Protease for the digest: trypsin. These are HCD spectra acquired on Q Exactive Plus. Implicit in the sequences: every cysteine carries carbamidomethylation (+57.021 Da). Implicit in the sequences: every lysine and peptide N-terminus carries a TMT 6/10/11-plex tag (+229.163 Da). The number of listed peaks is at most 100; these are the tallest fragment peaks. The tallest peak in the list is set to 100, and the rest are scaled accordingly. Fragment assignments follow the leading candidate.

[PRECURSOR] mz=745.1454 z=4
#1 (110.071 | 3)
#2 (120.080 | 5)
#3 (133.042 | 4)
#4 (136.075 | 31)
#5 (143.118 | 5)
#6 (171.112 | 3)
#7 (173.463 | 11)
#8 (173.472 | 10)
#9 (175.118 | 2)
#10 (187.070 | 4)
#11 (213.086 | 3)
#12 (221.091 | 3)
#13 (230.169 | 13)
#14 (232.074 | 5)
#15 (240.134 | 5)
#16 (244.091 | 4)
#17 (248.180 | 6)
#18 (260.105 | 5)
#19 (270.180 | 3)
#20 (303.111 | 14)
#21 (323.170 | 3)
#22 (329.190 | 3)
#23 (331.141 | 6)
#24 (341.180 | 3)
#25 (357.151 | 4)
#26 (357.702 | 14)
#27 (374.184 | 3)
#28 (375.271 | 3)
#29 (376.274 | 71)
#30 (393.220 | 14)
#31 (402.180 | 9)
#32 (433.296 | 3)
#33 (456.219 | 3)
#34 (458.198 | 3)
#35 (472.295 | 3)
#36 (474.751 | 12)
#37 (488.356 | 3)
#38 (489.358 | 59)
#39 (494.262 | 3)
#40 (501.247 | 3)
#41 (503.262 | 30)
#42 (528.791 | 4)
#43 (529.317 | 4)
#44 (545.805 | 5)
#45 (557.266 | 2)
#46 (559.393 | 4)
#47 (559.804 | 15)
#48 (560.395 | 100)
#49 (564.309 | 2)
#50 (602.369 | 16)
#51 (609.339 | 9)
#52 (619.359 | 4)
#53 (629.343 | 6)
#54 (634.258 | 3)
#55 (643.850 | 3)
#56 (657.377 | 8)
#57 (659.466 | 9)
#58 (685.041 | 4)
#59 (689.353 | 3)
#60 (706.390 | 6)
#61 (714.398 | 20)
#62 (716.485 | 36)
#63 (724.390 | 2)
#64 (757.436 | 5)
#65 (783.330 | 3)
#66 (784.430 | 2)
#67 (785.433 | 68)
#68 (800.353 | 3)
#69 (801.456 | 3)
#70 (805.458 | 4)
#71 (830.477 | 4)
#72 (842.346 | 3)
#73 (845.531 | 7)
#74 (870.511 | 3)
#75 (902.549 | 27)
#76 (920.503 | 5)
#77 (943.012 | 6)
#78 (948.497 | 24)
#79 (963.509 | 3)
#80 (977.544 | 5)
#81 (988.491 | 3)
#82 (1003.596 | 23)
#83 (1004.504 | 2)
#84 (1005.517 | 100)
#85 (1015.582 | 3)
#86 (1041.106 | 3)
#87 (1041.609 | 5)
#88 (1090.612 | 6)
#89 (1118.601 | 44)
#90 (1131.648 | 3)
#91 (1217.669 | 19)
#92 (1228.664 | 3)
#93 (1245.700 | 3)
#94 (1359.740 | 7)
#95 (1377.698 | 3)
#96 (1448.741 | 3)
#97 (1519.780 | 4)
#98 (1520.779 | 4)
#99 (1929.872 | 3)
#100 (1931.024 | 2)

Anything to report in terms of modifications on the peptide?
None to report.

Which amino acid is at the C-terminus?
That is lysine (K).

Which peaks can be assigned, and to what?
immonium C(cam)	133.042
immonium Y	136.075
internal LG-CO	143.118
internal LG	171.112
internal GE	187.070
internal YG	221.091
intact tag	230.169
internal CA	232.074
internal GEG	244.091
internal VC	260.105
internal GIV	270.180
internal CAA	303.111
internal VCA	331.141
internal NNQ	357.151
y1	376.274
internal VCAA	402.180
internal VNNQ	456.219
internal NNQT	458.198
b2	472.295
y2	489.358
b3	529.317
y3	560.395
b4	657.377
y4	659.466
b5	714.398
y5	716.485
a6	757.436
b6	785.433
y6	845.531
y7	902.549
a7	920.503
b7	948.497
b8-NH3	988.491
y8	1003.596
b8	1005.517
a9	1090.612
b9	1118.601
y9	1131.648
b10	1217.669
y10-NH3	1228.664
y10	1245.700
y11	1359.740
b11	1377.698
b12	1448.741
b13	1519.780
b13 13C	1520.779

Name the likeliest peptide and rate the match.
ELGQGAYGIVCAAVNNQTGEGVAIK, 90%

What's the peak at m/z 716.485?
Assignment for m/z 716.485: y5, i.e. the last 5 residues (GVAIK), charge 1+.

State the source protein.
Mitogen-activated protein kinase (CTHT_0063880, G0SEI6, Chaetomium thermophilum), residues 28 to 52.